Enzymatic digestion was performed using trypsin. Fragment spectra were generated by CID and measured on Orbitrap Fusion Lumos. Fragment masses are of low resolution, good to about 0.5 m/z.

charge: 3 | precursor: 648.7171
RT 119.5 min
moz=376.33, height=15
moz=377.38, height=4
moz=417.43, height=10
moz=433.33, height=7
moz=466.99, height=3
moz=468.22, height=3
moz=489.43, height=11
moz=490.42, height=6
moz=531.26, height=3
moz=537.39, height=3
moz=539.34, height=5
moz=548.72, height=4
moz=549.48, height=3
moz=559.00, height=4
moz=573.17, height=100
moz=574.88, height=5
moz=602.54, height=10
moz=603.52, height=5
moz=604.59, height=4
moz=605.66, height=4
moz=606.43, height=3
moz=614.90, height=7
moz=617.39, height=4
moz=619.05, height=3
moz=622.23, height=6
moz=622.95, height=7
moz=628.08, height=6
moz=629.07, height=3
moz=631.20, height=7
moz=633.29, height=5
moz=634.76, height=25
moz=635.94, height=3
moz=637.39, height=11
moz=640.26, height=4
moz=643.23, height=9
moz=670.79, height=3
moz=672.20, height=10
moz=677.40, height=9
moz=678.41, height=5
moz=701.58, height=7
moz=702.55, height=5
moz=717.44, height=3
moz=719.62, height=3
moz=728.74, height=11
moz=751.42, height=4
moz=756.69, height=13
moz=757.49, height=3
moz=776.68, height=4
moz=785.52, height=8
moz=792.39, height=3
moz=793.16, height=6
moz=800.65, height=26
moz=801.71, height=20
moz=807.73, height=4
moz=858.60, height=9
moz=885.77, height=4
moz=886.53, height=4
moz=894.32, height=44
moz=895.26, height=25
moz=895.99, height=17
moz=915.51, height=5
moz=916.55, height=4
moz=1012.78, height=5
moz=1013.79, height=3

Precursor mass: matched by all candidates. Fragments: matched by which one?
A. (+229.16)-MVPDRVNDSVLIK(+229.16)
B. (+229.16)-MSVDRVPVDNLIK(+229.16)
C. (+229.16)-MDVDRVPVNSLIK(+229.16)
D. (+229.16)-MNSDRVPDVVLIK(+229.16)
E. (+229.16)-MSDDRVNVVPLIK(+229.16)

D, that is, (+229.16)-MNSDRVPDVVLIK(+229.16). How many b and y ions match? 10 for A, 7 for B, 9 for C, 16 for D and 10 for E.

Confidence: 99%
Annotated peaks:
y1	376.33
y1 M+1	377.38
b5++	417.43
y2	489.43
b8++	573.17
y3	602.54
y3 M+1	603.52
y9++	634.76
b10++	672.20
b4	677.40
b4 M+1	678.41
y4	701.58
b11++	728.74
y5	800.65
y7	1012.78
y7 M+1	1013.79